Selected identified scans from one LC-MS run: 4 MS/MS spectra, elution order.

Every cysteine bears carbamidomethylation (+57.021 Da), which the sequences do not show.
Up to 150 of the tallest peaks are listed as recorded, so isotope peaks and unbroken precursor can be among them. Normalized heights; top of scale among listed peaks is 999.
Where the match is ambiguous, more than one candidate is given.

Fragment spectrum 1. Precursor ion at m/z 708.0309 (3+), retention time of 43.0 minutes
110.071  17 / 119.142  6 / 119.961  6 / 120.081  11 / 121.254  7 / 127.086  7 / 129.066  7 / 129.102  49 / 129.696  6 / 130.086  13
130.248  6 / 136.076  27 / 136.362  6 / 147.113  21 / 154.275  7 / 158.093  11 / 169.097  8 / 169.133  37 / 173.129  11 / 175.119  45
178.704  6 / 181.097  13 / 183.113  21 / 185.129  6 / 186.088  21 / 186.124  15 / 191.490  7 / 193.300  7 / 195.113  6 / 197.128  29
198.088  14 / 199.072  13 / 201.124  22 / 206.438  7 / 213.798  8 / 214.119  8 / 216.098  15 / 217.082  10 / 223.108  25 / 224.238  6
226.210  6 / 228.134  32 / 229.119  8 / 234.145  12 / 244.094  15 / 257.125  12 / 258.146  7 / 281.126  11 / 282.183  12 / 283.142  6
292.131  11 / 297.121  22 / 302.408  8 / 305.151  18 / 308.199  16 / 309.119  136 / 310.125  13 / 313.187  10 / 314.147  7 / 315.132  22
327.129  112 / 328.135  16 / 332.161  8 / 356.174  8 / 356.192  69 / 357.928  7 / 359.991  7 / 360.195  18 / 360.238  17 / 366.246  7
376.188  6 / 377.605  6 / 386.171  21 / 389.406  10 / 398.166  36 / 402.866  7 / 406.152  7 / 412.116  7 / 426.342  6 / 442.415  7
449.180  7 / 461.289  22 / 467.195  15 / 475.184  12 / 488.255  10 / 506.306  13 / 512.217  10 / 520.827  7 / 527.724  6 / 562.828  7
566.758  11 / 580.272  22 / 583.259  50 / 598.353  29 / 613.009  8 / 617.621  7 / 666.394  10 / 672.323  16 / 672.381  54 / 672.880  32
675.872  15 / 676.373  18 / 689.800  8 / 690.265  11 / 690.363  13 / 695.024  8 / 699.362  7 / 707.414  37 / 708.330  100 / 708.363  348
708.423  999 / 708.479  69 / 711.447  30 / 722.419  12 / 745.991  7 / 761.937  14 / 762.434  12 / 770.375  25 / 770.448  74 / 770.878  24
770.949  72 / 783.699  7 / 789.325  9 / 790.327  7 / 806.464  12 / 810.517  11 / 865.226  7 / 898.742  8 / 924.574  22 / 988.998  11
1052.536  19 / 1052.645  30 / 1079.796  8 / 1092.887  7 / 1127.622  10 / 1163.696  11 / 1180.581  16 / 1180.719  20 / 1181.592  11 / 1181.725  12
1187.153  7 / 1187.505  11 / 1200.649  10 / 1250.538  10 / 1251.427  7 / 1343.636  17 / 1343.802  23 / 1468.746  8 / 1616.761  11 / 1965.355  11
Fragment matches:
y1 +R	175.119
y3 +GK	360.238
y4 +T	461.289
y5 +H	598.353
b2 +(pyro)-QS	199.072
b3 +Q	327.129
b4 +A	398.166
b5 +N	512.217
b6 +A	583.259
y1-17	158.093
b3-18	309.119
internal ANA	257.125
internal NAP	283.142
internal QAN	314.147
internal PVY	360.195
internal PVYQ	488.255
immonium H	110.071
immonium Y	136.076
b3-18 iso1	310.125
b3 iso1	328.135
Best candidate: (pyro)-QSQANAPVYQQNVLHTGKR, probability 90%
Formula: C91H144N30O29; Protein: Serine/threonine-protein kinase WNK2 (WNK2, Q9Y3S1)

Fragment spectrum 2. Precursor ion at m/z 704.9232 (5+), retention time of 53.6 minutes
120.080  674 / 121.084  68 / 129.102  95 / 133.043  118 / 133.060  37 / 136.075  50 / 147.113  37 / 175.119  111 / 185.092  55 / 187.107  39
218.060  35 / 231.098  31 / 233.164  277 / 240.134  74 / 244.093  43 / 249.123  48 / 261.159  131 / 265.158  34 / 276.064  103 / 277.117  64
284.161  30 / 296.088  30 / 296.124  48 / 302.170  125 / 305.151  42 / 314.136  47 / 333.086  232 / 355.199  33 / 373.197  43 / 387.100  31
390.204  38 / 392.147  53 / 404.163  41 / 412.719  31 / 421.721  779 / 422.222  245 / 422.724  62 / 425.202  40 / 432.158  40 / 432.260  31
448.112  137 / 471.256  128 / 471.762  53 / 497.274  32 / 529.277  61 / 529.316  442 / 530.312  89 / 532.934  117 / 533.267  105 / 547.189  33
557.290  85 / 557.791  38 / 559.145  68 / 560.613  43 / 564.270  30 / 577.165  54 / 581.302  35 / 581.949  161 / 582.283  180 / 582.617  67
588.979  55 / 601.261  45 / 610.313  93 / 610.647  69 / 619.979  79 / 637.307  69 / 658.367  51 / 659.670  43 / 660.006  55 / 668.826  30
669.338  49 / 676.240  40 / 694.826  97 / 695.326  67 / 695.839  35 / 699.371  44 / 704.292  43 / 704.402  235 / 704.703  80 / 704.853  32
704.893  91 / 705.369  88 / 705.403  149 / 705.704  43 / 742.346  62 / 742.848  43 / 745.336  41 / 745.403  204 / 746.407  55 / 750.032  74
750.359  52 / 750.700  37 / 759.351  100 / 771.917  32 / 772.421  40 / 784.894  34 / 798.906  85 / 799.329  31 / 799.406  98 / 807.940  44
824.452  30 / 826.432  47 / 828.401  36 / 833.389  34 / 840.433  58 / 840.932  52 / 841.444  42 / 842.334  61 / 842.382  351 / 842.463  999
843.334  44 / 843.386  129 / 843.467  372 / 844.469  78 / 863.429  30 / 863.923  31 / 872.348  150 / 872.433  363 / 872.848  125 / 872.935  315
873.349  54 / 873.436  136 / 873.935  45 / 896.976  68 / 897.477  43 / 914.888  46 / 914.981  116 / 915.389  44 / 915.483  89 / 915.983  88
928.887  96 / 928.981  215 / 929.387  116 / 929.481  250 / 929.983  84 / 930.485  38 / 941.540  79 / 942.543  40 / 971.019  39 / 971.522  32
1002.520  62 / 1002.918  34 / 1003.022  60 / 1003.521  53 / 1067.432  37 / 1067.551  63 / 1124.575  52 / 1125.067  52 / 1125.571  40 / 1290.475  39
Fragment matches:
y1 +R	175.119
y3 +KE	432.260
y4 +P	529.316
y4^2	265.158
y5 +E	658.367
y6^2 +S	373.197
y7^2 +P	421.721
y8^2 +V	471.256
y10^2 +GD	557.290
y11^2 +C	637.307
y11^3	425.202
y12^2 +D	694.826
b2 +FL	261.159
b3 +E	390.204
b13^2	798.906
b13^3	532.934
b14^3 +M(ox)	581.949
y7-18^2	412.719
a2	233.164
internal VPS	284.161
internal PSE-18	296.124
internal PSE	314.136
internal DCG	333.086
internal EPK	355.199
internal FED	392.147
internal CGDV	432.158
immonium F	120.080
immonium C(cam)	133.043
immonium Y	136.075
immonium F iso1	121.084
y7^2 iso1	422.222
y7^2 iso2	422.724
y8^2 iso1	471.762
b13^3 iso1	533.267
y10^2 iso1	557.791
b14^3 iso1	582.283
b14^3 iso2	582.617
y12^2 iso1	695.326
b13^2 iso1	799.406
Best candidate: FLEKYKDSAQRDDM(ox)IFEDCGDVPSEPKER, probability 90%
Formula: C150H230N40O54S2; Protein: Sodium/potassium-transporting ATPase subunit beta-1 (ATP1B1, P05026)

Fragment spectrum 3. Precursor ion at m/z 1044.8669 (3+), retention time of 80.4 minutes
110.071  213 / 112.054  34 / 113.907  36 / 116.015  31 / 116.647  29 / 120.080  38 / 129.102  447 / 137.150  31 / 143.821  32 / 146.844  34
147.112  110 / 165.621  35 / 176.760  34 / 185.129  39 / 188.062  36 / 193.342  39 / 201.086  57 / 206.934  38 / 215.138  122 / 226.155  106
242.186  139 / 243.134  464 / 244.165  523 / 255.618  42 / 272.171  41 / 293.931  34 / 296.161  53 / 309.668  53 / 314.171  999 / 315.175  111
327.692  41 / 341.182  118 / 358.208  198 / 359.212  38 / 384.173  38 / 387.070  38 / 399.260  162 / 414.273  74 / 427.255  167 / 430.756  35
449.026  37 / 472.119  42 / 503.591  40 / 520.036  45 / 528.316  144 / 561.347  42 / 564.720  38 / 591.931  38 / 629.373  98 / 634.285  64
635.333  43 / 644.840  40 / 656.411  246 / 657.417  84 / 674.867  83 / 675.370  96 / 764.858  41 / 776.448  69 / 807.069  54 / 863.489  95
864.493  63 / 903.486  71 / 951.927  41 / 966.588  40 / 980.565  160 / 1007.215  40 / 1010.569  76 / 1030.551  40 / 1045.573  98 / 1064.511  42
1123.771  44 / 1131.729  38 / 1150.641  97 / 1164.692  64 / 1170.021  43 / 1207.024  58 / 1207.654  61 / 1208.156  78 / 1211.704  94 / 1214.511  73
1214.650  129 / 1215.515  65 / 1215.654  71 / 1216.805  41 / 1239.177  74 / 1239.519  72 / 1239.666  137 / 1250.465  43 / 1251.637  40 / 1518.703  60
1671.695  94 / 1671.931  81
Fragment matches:
y1 +K	147.112
y2 +P	244.165
y3 +N	358.208
y5 +GL	528.316
b2 +LE	243.134
b3 +A	314.171
b4 +L	427.255
y1-18	129.102
y2-18	226.155
y3-17	341.182
b3-18	296.161
a2	215.138
a4	399.260
internal AL	185.129
internal EA	201.086
internal LK	242.186
internal ALKT	414.273
immonium H	110.071
immonium F	120.080
b3 iso1	315.175
y3 iso1	359.212
Best candidate: LEALKTPGTWNHITDQIGM(ox)FSFTGLNPK, probability 90%
Formula: C142H218N36O42S; Protein: Aspartate aminotransferase, cytoplasmic (GOT1, P17174)

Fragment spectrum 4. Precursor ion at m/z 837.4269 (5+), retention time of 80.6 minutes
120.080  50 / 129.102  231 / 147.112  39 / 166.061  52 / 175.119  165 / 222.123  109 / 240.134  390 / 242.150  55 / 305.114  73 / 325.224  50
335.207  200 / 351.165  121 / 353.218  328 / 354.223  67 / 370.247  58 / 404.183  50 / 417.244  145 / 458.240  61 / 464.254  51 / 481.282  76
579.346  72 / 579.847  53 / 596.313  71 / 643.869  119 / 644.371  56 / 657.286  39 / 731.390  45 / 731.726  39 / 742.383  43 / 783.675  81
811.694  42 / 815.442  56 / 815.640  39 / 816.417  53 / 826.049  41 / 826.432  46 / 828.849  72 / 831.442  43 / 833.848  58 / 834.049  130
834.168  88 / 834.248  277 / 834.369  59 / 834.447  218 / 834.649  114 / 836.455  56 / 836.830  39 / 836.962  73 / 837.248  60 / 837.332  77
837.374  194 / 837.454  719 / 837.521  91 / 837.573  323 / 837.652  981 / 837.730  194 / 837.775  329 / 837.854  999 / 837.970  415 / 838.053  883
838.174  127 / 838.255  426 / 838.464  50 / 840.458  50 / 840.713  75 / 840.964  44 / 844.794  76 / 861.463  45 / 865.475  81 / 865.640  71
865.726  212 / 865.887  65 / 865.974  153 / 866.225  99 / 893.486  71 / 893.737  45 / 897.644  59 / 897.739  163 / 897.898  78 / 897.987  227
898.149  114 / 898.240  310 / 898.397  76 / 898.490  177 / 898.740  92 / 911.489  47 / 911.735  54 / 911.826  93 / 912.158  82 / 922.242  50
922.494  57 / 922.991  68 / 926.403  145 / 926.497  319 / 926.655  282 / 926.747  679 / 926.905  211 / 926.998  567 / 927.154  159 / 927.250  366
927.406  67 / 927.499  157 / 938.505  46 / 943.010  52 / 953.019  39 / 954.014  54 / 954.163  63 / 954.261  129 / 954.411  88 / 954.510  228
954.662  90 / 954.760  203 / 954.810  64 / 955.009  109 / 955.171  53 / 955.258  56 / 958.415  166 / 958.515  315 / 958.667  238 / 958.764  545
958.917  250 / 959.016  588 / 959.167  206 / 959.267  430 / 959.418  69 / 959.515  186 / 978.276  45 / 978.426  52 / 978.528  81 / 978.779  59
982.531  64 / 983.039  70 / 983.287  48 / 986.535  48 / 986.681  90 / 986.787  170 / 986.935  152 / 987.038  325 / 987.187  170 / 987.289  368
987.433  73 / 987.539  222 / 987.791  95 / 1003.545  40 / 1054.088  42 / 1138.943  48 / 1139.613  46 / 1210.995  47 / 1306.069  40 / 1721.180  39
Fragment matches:
y1 +R	175.119
y3 +LE	417.244
y10^2	579.346
y11^2 +E	643.869
b2 +(pyro)-QK	240.134
b3 +L	353.218
b4 +Q	481.282
b5 +D	596.313
b14^2	826.432
b2-18	222.123
b3-18	335.207
b4-17	464.254
a3	325.224
precursor-18^5	833.848
b3 iso1	354.223
y10^2 iso1	579.847
y11^2 iso1	644.371
precursor-18^5 iso1	834.049
precursor-18^5 iso2	834.248
precursor-18^5 iso3	834.447
Best candidate: (pyro)-QKLQDETNLRLEAENNLAAYRQEADEATLARLDLER, probability 90%
Formula: C176H288N54O64; Protein: Glial fibrillary acidic protein (GFAP, P14136)

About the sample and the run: The sample derives from Homo sapiens. Conditions of this sample: clinical group: histologically normal; time: adult; material: frontal cortex; extract: basic reversed-phase peptide fractionation; method: basic reversed-phase fractionation, LTQ Orbitrap Elite; fraction: 21. Proteolysis was carried out with trypsin. Peptide fragmentation: HCD.